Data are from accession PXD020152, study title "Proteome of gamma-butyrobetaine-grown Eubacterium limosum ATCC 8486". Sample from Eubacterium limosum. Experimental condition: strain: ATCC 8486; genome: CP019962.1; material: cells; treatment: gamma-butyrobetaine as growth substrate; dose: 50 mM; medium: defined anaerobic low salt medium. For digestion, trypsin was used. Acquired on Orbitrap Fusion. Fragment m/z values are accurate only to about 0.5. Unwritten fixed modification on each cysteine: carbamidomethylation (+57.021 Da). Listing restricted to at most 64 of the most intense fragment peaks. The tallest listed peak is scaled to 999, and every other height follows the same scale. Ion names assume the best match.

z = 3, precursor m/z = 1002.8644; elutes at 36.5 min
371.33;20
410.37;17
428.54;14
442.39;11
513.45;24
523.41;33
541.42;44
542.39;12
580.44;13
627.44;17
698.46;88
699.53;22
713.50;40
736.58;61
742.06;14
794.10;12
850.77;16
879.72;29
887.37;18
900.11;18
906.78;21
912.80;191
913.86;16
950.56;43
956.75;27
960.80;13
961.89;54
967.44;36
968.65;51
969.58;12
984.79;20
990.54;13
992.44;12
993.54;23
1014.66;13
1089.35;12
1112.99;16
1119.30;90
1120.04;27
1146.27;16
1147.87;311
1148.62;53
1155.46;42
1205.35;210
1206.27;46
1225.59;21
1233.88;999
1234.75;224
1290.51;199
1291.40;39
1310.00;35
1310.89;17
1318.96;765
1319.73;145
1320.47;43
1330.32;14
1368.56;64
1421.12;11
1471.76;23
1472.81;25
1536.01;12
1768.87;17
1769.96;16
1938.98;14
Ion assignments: 523.41: b6-H2O, 541.42: b6, 542.39: b6 iso1, 698.46: y7, 699.53: y7 iso1, 713.50: b8, 736.58: y13^2, 879.72: y25^3, 912.80: y26^3, 956.75: y17^2, 968.65: a11, 1119.30: y20^2, 1147.87: y21^2, 1155.46: b22^2, 1205.35: y22^2, 1233.88: y23^2, 1290.51: y24^2, 1318.96: y25^2, 1368.56: y26^2, 1471.76: y13, 1472.81: y13 iso1
Proposed sequence: TGLVGIGDGPEVLVLDPERFEDAPGIVNK, confident
Modified residues: none
Formula: C134H216N34O44
Calculated mass: 3005.5710 Da
Mass error: +0.1 ppm
Matched intensity: 73%
Cleavages seen: 10 of 28
Protein: Cell division protein SepF (sepF, A0AAC9QUH1)
Location: 59-87
Taxon: Eubacterium limosum
Observed mass: 3005.571 Da